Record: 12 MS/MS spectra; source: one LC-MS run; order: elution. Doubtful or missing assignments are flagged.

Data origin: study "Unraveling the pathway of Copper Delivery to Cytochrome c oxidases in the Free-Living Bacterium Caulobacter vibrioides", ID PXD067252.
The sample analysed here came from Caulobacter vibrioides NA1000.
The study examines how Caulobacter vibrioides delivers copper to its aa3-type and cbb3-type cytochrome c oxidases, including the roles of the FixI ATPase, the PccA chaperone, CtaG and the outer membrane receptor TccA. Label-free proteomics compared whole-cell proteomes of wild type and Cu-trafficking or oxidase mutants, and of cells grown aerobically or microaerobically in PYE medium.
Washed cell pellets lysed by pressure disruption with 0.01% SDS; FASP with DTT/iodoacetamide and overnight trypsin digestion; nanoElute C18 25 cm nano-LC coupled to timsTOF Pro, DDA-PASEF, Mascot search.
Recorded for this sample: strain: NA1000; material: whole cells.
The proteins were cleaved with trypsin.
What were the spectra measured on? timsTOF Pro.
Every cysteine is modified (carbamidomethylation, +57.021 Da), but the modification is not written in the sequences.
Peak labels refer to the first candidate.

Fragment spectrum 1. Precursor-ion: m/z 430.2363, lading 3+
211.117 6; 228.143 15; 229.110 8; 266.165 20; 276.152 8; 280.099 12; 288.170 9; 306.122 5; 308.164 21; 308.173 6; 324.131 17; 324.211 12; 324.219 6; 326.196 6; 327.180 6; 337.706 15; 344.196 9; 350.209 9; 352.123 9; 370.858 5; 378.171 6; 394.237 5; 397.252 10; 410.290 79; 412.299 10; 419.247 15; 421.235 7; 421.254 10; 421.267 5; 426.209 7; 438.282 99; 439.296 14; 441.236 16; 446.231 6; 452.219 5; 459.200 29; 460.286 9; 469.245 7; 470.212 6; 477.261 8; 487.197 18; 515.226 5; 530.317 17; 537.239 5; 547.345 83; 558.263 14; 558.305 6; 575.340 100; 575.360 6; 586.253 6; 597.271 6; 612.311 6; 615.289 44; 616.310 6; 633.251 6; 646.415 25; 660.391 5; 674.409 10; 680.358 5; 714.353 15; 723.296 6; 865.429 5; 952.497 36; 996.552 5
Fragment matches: none
First choice: not identified

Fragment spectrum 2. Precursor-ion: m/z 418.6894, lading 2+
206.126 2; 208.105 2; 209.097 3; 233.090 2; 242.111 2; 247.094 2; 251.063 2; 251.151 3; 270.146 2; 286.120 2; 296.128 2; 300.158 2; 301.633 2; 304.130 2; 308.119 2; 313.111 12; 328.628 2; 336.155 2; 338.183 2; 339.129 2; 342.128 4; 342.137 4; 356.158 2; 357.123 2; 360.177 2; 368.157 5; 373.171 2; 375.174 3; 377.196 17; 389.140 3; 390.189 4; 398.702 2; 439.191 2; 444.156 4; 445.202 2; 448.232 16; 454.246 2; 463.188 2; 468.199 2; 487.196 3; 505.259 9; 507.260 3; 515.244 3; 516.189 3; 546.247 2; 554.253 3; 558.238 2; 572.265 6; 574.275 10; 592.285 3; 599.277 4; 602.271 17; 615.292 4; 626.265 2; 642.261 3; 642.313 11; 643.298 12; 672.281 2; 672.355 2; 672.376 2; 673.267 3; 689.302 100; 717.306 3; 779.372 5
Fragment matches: 377.196: y3 +MAR | 448.232: y4 +A | 505.259: y5 +G | 592.285: y6 +S | 689.302: y7 +D[-18.0106] | 389.140: b4 | 574.275: y6-H2O | 672.281: y7-NH3 | 304.130: a3 | 313.111: int D[-18.0106]SGA
First choice: FD[-18.0106]SGAMAR (weak); else FDS[-18.0106]GAMAR (very weak)
Localization is not certain.
Protein: 2-oxoacid ferredoxin oxidoreductase Vor (vor, A0A0H3CCR2); Position in protein: 835-842; Species: Caulobacter vibrioides

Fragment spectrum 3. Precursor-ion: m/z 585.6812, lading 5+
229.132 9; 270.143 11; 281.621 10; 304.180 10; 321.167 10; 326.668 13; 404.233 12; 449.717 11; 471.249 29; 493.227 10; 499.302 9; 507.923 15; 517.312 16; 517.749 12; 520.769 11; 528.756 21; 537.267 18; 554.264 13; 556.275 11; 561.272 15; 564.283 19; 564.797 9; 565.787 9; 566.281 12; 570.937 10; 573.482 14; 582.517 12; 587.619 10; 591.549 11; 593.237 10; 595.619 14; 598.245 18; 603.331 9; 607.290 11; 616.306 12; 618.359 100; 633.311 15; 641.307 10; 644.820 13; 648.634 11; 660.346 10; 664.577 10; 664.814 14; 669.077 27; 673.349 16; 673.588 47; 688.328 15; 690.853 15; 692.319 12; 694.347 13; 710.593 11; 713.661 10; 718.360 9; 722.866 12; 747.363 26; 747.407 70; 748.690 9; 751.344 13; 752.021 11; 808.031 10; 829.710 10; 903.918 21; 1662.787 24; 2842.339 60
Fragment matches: 404.233: y4 | 517.312: y5 +L | 618.359: y6 +T | 747.407: y7 +E | 471.249: y9^2 +GH | 528.756: y10^2 +N[+0.9840] | 564.283: y11^2 +A | 229.132: y2-NH3 | 499.302: y5-H2O | 556.275: b10-H2O^2
First choice: SM[+15.9949]NNVGRPTRPEAANDAAN[+0.9840]GHETLTGAR (strong)
Protein: Probable glycine dehydrogenase (decarboxylating) subunit 2 (gcvPB, A0A0H3CCC5); Position in protein: 2-29; Species: Caulobacter vibrioides

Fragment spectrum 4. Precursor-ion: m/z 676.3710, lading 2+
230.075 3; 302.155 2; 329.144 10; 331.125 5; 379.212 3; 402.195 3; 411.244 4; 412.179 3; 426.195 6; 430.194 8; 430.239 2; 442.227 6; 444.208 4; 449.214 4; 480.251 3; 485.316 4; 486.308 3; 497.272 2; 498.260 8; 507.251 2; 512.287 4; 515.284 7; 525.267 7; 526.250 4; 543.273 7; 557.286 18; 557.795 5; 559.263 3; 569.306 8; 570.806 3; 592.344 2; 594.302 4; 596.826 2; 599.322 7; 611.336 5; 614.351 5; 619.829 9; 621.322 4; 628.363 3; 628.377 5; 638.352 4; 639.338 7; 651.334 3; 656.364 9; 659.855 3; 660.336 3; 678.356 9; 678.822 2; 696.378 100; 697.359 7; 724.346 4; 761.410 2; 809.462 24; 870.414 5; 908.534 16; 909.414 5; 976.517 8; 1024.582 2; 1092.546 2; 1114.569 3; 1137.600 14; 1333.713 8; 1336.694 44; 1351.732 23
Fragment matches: 411.244: y3 +VHR | 512.287: y4 +T | 599.322: y5 +S | 696.378: y6 +P | 809.462: y7 +L | 908.534: y8 +V | 1137.600: y10 +NN[+0.9840] | 569.306: y10^2 | 619.829: y11^2 +T | 444.208: b4 | 543.273: b5 +V | 656.364: b6 +L | 678.356: y6-H2O | 426.195: b4-H2O | 525.267: b5-H2O | 526.250: b5-NH3 | 638.352: b6-H2O | 639.338: b6-NH3 | 515.284: a5 | 628.363: a6 | 1351.732: p | 230.075: int NN[+0.9840] | 329.144: int NN[+0.9840]V | 331.125: int TNN[+0.9840] | 430.194: int TNN[+0.9840]V | 442.227: int NN[+0.9840]VL
First choice: LTNN[+0.9840]VLPSTVHR (weak); else LTN[+0.9840]NVLPSTVHR (weak)
Localization is not certain.
Protein: 2-oxoglutarate-dependent ethylene/succinate-forming enzyme (CCNA_00200, A0A0H3C4P2); Position in protein: 237-248; Species: Caulobacter vibrioides

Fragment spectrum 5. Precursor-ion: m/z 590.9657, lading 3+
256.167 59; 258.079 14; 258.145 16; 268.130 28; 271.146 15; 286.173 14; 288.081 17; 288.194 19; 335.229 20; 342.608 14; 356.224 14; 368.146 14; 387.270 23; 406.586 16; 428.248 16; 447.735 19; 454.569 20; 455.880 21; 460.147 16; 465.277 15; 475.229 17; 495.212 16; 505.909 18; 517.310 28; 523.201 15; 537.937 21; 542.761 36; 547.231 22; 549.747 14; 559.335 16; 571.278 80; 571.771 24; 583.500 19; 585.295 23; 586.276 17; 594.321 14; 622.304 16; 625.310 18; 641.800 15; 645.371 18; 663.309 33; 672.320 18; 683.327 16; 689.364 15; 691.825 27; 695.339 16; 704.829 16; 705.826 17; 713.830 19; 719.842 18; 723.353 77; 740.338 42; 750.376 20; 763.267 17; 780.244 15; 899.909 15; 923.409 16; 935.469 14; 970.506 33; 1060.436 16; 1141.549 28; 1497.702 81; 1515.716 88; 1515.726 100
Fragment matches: none
First choice: unknown

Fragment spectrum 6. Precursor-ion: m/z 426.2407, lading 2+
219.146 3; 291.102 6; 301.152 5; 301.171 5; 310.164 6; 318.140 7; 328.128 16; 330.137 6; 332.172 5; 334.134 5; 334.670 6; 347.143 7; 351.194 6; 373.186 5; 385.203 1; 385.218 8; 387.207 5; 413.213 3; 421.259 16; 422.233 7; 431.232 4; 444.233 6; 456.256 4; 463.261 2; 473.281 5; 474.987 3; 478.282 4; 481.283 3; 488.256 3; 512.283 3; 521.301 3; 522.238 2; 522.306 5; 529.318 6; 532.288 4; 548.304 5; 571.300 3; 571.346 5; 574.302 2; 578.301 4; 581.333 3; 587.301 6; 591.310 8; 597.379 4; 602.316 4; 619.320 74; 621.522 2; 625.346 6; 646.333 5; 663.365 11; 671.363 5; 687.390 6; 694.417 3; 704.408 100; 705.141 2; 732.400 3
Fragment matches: 421.259: y3 +FVR | 522.306: y4 +T | 704.408: y6 +LS[-18.0106] | 431.232: b4 | 578.301: b5 +F | 574.302: y5-NH3 | 687.390: y6-NH3
First choice: FLS[-18.0106]TFVR (strong)
Protein: Chromosomal replication initiator protein DnaA (dnaA, B8GWW5); Position in protein: 223-229; Species: Caulobacter vibrioides

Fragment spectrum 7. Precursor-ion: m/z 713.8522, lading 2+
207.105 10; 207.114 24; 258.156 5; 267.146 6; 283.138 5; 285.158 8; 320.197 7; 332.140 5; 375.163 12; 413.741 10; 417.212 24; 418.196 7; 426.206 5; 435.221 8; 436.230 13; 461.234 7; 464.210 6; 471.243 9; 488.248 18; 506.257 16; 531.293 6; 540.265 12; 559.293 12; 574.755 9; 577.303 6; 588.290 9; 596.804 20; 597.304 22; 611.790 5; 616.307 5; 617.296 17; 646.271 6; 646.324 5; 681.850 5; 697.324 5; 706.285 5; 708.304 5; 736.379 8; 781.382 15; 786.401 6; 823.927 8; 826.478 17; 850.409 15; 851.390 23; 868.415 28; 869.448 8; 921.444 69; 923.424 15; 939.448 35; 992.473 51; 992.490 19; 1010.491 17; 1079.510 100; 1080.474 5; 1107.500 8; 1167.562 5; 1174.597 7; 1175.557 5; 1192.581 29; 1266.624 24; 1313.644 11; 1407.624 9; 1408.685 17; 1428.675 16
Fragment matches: 781.382: y6 | 850.409: y7 +S[-18.0106] | 992.473: y9 +AA | 1079.510: y10 +S | 540.265: y10^2 | 1192.581: y11 +I | 596.804: y11^2 | 435.221: b4 | 506.257: b5 +A | 577.303: b6 +A | 646.324: b7 +S[-18.0106] | 921.444: b9 +FQ | 258.156: y2-H2O | 616.307: y5-H2O | 617.296: y5-NH3 | 1174.597: y11-H2O | 1175.557: y11-NH3 | 588.290: y11-NH3^2 | 417.212: b4-H2O | 488.248: b5-H2O | 559.293: b6-H2O | 207.114: a2 | 320.197: a3 | 597.304: y11^2 M+1
First choice: SFISAAS[-18.0106]FQETTR (weak); else SFISAASFQETT[-18.0106]R (very weak)
Localization is not certain.

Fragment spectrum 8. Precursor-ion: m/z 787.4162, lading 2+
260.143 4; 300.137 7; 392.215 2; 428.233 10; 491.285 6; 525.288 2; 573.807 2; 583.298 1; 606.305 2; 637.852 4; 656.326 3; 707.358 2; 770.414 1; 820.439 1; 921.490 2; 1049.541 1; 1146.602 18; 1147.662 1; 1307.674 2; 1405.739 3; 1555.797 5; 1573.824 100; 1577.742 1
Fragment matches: 392.215: y4 | 491.285: y5 +V | 606.305: y6 +D | 707.358: y7 +T | 820.439: y8 +L | 921.490: y9 +T | 1049.541: y11 +GA | 1146.602: y12 +P | 573.807: y12^2 | 637.852: y13^2 +K | 1405.739: y14 +M | 300.137: b3 +PAM | 428.233: b4 +K | 525.288: b5 +P | 583.298: b12-NH3^2 | 1573.824: p
First choice: PAMKPGATLTDVGSTK (very strong)
Protein: prephenate dehydrogenase (CCNA_02307, A0A0H3CA35); Position in protein: 90-105; Species: Caulobacter vibrioides; Peptide ends: one end was not made by the enzyme

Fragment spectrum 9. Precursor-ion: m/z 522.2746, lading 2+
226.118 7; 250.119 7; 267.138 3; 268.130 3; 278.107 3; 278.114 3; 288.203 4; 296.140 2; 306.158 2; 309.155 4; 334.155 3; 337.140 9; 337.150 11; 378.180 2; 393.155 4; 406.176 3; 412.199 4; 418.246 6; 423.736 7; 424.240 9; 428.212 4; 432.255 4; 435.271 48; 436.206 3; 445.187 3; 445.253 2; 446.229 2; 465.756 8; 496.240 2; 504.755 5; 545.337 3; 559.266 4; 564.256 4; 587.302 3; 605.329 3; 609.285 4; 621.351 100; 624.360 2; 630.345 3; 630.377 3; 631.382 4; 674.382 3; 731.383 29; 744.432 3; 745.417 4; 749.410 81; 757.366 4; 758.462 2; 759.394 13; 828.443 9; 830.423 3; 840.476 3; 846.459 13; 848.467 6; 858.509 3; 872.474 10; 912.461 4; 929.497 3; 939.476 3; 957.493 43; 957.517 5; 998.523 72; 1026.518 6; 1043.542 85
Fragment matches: 288.203: y2 +IR | 435.271: y3 +F | 621.351: y4 +W | 749.410: y5 +Q | 846.459: y6 +P | 423.736: y6^2 | 929.497: y7 +T[-18.0106] | 609.285: b5 | 418.246: y3-NH3 | 278.114: b3-NH3 | 406.176: b4-NH3 | 1043.542: p | 309.155: int T[-18.0106]PQ | 412.199: int PQW | 559.266: int PQWF
First choice: NT[-18.0106]PQWFIR (strong)
Protein: Isoleucine--tRNA ligase (ileS, Q9AAA5); Position in protein: 451-458; Species: Caulobacter vibrioides

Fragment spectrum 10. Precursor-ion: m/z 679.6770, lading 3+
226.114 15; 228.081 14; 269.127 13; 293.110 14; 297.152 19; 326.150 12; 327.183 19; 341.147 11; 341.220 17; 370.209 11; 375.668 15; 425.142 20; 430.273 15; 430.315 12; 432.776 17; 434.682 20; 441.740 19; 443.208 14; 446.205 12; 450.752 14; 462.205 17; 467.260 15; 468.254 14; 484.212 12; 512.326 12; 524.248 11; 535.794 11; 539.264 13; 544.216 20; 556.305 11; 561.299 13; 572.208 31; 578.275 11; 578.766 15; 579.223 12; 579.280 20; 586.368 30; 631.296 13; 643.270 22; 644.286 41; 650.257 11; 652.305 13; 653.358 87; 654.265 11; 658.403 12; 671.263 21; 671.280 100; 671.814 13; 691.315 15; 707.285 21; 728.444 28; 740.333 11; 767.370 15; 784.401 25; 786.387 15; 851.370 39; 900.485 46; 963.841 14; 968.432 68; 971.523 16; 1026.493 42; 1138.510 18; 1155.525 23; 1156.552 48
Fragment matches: 430.273: y4 | 586.368: y6 +GV | 728.444: y8 +AA | 900.485: y10 +N[+0.9840]G | 450.752: y10^2 | 971.523: y11 +A | 535.794: y12^2 +V | 425.142: b4 | 572.208: b5 +F | 671.280: b6 +V | 484.212: b9^2 +PQA | 512.326: y5-NH3 | 375.668: b7-H2O^2 | 544.216: a5 | 297.152: int PQA | 370.209: int QAVA | 467.260: int PQAVA
First choice: DGHDFVPQAVAN[+0.9840]GAAGVLAAR (strong)
Protein: UDP-N-acetylmuramoyl-tripeptide--D-alanyl-D-alanine ligase (murF, A0A0H3C9K8); Position in protein: 49-69; Species: Caulobacter vibrioides

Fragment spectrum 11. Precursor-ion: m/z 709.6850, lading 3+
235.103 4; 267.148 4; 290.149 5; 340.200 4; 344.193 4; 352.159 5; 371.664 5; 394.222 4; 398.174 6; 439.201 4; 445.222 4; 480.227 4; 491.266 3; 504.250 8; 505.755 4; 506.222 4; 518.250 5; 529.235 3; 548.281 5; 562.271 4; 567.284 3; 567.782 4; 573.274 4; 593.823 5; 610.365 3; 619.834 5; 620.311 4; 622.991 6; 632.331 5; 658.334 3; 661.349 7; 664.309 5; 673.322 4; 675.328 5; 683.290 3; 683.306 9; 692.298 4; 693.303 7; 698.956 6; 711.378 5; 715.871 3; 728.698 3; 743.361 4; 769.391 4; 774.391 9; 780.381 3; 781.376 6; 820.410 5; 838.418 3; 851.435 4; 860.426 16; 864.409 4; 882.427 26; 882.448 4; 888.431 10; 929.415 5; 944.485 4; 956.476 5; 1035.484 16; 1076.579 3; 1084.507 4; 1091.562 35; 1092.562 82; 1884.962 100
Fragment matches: 567.284: y4 | 781.376: y6 +VN[+0.9840] | 882.427: y7 +T | 1092.562: y9 +PL | 620.311: y10^2 +F | 956.476: y16^2 | 344.193: b3 +SQK | 888.431: b8 | 1035.484: b9 +F | 518.250: b9^2 | 864.409: y7-H2O | 860.426: a8
First choice: SQKPGQDFFPLTVN[+0.9840]YQEK (strong)
Protein: Polyribonucleotide nucleotidyltransferase (pnp, B8GWZ0); Position in protein: 49-66; Species: Caulobacter vibrioides

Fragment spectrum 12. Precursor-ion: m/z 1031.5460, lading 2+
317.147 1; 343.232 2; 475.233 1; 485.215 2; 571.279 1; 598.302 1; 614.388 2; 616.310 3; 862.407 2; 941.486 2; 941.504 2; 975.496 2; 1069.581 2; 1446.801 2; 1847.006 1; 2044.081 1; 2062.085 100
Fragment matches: 343.232: y3 +PVK | 614.388: y6 +ISA | 941.486: y9 +PDD | 1069.581: y10 +K | 1446.801: y13 +YTI | 1847.006: y16 +TWL | 317.147: b3 +TNT | 616.310: b5 +WL | 485.215: b4-H2O | 598.302: b5-H2O | 862.407: b7-H2O | 975.496: b8-H2O | 2062.085: p
First choice: TNTWLYTIKPDDISAPVK (strong)
Protein: TonB-dependent receptor (CCNA_02910, A0A0H3CBS1); Position in protein: 838-855; Species: Caulobacter vibrioides; Peptide ends: one end was not made by the enzyme